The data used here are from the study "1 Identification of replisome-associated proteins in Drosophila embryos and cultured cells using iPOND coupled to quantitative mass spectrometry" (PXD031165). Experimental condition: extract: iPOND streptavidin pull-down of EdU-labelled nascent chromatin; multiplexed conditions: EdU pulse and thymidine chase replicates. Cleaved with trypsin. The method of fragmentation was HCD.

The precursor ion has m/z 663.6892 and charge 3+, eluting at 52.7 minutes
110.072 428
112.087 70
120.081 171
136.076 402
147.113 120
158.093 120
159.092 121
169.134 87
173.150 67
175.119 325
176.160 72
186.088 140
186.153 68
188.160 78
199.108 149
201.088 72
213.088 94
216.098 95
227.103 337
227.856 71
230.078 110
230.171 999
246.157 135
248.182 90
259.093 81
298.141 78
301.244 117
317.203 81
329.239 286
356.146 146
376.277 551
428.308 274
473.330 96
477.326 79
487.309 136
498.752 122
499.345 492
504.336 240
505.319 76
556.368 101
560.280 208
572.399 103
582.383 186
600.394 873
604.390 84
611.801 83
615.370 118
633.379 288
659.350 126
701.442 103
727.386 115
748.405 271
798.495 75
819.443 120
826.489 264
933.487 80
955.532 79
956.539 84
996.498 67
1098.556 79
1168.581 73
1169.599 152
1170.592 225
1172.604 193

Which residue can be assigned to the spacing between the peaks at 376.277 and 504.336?
The interval measures 128.059 and matches glutamine (Q), residue mass 128.059.

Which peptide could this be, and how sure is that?
(tmt)-VVATPEETNADEQK(tmt) (99%)

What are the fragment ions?
376.277 is y1, 504.336 is y2, 633.379 is y3, 748.405 is y4, 819.443 is y5, 933.487 is y6, 329.239 is b1, 428.308 is b2, 499.345 is b3, 600.394 is b4, 826.489 is b6, 955.532 is b7, 487.309 is y2-NH3, 615.370 is y3-H2O, 582.383 is b4-H2O, 301.244 is a1, 572.399 is a4, 798.495 is a6, 356.146 is int(PEE), 230.171 is cleaved tag, 956.539 is b7+i

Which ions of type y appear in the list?
y1, y2, y3, y4, y5 and y6.

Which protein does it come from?
RE37995p (mIF2, Q8MS23), residues 130 to 143.

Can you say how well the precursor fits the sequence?
Theory gives m/z 663.6895; the error is then -0.5 ppm.